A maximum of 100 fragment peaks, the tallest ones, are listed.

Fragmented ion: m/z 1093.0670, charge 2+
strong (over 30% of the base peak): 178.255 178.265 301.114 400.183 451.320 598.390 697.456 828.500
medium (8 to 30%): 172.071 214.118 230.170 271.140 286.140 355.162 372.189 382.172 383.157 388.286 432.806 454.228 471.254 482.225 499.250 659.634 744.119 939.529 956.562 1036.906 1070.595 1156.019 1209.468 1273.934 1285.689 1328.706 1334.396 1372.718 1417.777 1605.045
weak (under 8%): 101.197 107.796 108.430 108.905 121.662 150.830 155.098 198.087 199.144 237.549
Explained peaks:
172.071 → int NG
199.144 → int VV
214.118 → b2+
271.140 → b3+
286.140 → int GEV
301.114 → int NGE
372.189 → a4+
382.172 → b4-H2O+
383.157 → b4-NH3+
400.183 → b4+
451.320 → y1+
471.254 → a5+
482.225 → b5-NH3+
499.250 → b5+
598.390 → y2+
697.456 → y3+
828.500 → y4+
939.529 → y5-NH3+
956.562 → y5+
1070.595 → y6+
1285.689 → y8+
1372.718 → y9+
Sequence: VNGEVVQSSNTNQMVFK(tmtpro)
Chance of being right: 99%
Modifications: a TMTpro tag on K17
Share of listed intensity explained: 61%
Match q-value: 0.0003
From protein: Oxaloacetate tautomerase Fahd2a, mitochondrial (Fahd2a, Q3TC72)
Precursor neutral mass: 2184.119 Da
Stretches of unproven order: V1-N2, V6-S8, N10-T11

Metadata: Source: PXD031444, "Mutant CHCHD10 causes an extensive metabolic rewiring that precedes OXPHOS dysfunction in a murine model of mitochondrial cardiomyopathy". The sample originates from Mus musculus. Sample details: material: heart. The digesting enzyme was trypsin. How were the spectra acquired? On Orbitrap Fusion Lumos, using HCD.